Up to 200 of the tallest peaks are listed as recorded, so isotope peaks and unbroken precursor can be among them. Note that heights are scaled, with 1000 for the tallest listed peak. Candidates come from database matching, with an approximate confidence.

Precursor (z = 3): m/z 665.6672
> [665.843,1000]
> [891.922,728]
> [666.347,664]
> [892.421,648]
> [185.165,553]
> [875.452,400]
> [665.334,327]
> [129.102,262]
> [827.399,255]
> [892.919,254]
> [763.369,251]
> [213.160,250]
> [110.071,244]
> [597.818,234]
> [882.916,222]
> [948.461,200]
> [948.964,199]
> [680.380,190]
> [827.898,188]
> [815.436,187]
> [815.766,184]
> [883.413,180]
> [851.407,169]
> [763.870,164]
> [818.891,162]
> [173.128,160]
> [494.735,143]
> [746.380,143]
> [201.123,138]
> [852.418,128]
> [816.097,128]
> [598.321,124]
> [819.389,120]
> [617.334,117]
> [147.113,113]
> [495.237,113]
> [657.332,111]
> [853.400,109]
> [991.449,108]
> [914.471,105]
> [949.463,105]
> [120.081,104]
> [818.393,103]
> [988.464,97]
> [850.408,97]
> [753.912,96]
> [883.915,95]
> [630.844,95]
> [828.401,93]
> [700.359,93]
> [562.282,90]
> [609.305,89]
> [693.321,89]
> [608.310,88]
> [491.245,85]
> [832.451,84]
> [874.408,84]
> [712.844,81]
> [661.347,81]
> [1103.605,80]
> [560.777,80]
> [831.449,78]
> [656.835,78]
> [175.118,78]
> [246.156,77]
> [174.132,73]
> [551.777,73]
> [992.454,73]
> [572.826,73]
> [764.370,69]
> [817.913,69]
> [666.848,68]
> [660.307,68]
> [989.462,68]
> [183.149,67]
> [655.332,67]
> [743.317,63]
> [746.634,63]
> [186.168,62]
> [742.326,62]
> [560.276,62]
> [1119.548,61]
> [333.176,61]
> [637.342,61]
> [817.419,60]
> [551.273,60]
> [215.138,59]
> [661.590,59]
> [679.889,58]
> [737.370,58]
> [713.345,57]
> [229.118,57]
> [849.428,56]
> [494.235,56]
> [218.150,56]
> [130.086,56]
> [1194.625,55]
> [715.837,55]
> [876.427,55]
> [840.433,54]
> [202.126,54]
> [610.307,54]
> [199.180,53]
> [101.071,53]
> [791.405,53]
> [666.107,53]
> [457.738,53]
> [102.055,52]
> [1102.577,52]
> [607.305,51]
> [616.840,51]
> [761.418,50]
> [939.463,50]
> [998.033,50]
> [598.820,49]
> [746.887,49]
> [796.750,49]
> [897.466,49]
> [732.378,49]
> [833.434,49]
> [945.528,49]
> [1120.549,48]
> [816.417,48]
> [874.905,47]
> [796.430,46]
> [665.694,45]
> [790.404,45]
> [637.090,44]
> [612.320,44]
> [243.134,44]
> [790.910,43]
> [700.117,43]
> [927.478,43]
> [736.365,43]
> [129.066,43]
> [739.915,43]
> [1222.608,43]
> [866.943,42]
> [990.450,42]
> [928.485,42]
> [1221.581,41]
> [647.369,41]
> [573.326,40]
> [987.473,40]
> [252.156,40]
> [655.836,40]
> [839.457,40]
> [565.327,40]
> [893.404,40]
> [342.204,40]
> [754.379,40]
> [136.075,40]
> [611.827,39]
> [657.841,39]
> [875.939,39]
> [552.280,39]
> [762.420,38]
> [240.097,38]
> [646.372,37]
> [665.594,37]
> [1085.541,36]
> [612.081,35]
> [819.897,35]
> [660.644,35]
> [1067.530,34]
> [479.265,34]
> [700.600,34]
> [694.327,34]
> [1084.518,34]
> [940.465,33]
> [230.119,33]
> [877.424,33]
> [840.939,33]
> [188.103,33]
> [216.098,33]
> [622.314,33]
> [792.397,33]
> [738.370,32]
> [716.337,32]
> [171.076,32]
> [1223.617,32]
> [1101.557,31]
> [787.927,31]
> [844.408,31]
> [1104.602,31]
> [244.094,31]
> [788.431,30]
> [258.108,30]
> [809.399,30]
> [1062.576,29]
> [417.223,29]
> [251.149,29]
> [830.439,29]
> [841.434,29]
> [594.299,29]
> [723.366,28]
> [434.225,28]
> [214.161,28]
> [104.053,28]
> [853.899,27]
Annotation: y1 +K = 147.113; y3 +GE = 333.176; y4 +T = 434.225; y5 +G = 491.245; y6 +A = 562.282; y7 +M = 693.321; y8 +V = 792.397; y9 +F = 939.463; y11 +VR = 1194.625; y11 2+ = 597.818; y12 2+ +D = 655.332; y13 2+ +D = 712.844; y14 2+ +T = 763.369; y15 2+ +Q = 827.399; y16 2+ +E = 891.922; y17 2+ +L = 948.461; b2 +VL = 213.160; b3 +E = 342.204; y1-H2O = 129.102; y1-NH3 = 130.086; y15-H2O 2+ = 818.393; y15-NH3 2+ = 818.891; y16-H2O 2+ = 882.916; a2 = 185.165; internal GTG = 216.098; Imm-Q = 101.071; Imm-E = 102.055; Imm-M = 104.053; Imm-F = 120.081; a2 13C = 186.168; b2 13C = 214.161; y11 2+ 13C = 598.321; y11 2+ 13C2 = 598.820; y12 2+ 13C = 655.836; y7 13C = 694.327; y13 2+ 13C = 713.345; y14 2+ 13C = 763.870; y14 2+ 13C2 = 764.370; y15-NH3 2+ 13C = 819.389; y15-NH3 2+ 13C2 = 819.897; y15 2+ 13C = 827.898; y15 2+ 13C2 = 828.401; y16-H2O 2+ 13C = 883.413; y16-H2O 2+ 13C2 = 883.915; y16 2+ 13C = 892.421; y16 2+ 13C2 = 892.919; y9 13C = 940.465; y17 2+ 13C = 948.964; y17 2+ 13C2 = 949.463
Match: VLEQTDDVRFVMAGTGEK
Certainty: 99%
PTMs: none
Monoisotopic mass: 1993.9779 Da
Mass error: +0.9 ppm
Share of listed intensity explained: 38%
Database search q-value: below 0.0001
Source protein: starch synthase (Amuc_1869, B2UN72)
Location: 281-298
Residues the ladder does not order: V8-R9, G16-E17

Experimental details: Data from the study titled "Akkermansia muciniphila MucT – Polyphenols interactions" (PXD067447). Organism(s): Akkermansia muciniphila ATCC BAA-835. Recorded for this sample: strain: MucT (ATCC BAA-835); material: cells; medium: basal medium; treatment: vehicle control; time: 21 h. Digestion was done with trypsin. Acquisition details: instrument Orbitrap Exploris 480, fragmentation HCD.